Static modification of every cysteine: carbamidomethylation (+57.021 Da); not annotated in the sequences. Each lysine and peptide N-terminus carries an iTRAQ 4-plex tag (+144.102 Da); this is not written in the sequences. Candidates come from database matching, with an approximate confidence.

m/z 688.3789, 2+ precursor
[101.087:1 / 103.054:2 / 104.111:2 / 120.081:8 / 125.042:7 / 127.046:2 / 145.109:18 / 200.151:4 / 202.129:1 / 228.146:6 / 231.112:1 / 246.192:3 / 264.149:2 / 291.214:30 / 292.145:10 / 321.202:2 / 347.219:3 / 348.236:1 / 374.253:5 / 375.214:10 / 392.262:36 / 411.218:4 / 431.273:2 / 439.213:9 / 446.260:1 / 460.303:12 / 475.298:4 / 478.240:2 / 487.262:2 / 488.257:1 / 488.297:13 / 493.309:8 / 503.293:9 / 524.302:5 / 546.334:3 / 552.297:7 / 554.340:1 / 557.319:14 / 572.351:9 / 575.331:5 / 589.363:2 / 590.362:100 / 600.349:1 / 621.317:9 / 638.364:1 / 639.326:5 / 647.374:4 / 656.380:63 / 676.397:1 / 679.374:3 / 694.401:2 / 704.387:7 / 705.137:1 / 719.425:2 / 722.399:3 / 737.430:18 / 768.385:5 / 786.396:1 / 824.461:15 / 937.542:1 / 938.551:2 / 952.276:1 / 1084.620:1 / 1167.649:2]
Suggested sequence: M[+15.9949]FLSFPTTK
Match probability: 99%
Modified residues: oxidation on M1
Chemical formula: C59[13C]6H102N12[15N]2O16S
Calculated mass: 1374.7461 Da
Backbone bonds with an ion: 8 of 8
Precursor neutral mass: 1374.743 Da
Stretches of unproven order: none
Peak assignments: 590.362 is y4 | 656.380 is precursor-64(2+) | 392.262 is y2 | 291.214 is y1 | 145.109 is whole tag | 737.430 is y5 | 824.461 is y6 | 488.297 is b3-64 | 375.214 is b2-64 | 292.145 is b1 | 572.351 is y4-18 | 621.317 is b4-18 | 439.213 is b2 | 493.309 is y3 | 120.081 is imm(F) | 552.297 is b3 | 768.385 is b5-18 | 374.253 is y2-18 | 575.331 is b4-64 | 639.326 is b4 | 524.302 is a3 | 411.218 is a2 | 475.298 is y3-18 | 722.399 is b5-64 | 679.374 is precursor-18(2+) | 719.425 is y5-18 | 264.149 is a1 | 938.551 is y7 13C | 786.396 is b5 | 937.542 is y7 | 1084.620 is y8

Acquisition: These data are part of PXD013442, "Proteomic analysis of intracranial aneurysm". The sample was prepared from Homo sapiens. Sample conditions: material: brain vessel tissue; groups in itraq mix: control and three intracranial aneurysm subgroups (pooled). Cleaved with trypsin. The mass spectrometer used was LTQ Orbitrap, with HCD as the fragmentation method.